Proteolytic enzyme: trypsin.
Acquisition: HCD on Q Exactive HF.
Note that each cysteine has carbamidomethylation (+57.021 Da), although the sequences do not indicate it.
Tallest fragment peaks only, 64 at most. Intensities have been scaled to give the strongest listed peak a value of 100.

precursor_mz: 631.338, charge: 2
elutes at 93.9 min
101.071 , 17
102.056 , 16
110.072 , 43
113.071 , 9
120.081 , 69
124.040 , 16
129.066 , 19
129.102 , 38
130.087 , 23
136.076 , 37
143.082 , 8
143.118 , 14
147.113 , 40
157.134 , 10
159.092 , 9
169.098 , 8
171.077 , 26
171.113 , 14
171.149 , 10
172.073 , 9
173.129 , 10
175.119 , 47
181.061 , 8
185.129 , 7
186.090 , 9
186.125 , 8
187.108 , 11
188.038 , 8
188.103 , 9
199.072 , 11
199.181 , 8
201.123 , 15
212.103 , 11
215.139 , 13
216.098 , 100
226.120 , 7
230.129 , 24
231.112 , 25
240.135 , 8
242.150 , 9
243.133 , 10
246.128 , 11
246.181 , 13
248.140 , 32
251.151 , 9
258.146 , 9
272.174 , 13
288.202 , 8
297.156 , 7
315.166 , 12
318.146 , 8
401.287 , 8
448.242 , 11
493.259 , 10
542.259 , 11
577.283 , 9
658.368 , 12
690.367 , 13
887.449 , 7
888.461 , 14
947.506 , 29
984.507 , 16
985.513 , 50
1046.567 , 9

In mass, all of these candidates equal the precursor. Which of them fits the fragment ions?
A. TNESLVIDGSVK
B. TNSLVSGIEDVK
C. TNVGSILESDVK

Option: C; peptide: TNVGSILESDVK. Counting the matched b and y ions gives 4 for A, 4 for B and 9 for C.

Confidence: 0.99
Marked peaks: 102.06 immonium E, 129.10 y1-H2O, 130.09 y1-NH3, 147.11 y1, 188.10 a2, 199.07 b2-NH3, 216.10 b2, 240.14 internal GSI-H2O, 246.18 y2, 258.15 internal GSI, 297.16 b3-H2O, 315.17 b3, 448.24 y4, 577.28 y5, 690.37 y6, 947.51 y9, 1046.57 y10